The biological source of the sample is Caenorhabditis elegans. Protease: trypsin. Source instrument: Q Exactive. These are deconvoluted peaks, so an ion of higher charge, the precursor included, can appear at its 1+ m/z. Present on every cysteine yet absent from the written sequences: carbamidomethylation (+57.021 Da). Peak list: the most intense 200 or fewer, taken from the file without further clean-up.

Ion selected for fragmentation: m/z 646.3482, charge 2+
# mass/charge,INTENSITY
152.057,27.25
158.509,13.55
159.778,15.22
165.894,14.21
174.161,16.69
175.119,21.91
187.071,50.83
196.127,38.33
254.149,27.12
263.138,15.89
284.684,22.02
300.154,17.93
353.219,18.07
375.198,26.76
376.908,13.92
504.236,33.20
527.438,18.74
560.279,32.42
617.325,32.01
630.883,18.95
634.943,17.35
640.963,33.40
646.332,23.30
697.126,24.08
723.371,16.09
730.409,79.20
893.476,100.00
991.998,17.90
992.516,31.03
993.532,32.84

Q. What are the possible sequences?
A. EGLVYLLENNK (near certain)

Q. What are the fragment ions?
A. 187.071 [b2], 263.138 [internal-VY], 300.154 [b3], 375.198 [y3], 504.236 [y4], 617.325 [y5], 730.409 [y6], 893.476 [y7]

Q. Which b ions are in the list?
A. b2 and b3.

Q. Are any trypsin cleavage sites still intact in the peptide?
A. No missed cleavages.

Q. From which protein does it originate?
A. Transcriptional repressor NF-X1 homolog (nfx-1, Q18034), residues 222 to 232.

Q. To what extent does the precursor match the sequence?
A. The calculated m/z comes out at 646.3483, for an error of -0.1 ppm.